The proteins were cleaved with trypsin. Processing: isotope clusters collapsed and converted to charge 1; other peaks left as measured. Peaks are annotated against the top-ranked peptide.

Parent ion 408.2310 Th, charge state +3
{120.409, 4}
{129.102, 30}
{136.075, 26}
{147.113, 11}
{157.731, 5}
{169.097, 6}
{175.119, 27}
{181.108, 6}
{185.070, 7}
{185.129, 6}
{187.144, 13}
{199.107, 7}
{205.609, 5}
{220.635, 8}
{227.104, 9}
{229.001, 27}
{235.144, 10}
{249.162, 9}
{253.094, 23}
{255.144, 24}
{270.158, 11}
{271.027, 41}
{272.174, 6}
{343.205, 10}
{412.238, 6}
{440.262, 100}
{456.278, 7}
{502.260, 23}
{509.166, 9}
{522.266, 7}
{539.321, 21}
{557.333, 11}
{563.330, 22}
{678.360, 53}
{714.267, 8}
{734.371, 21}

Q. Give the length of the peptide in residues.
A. Length: 11 residues.

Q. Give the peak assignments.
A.
440.262  y(4)
175.119  y(1)
255.144  y(2)-NH3
539.321  b(5)-H2O
557.333  b(5)
270.158  b(5)-H2O²⁺
343.205  y(3)
220.635  y(4)²⁺
456.278  b(4)
272.174  y(2)

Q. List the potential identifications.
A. KVDITPEPAPR (0.99)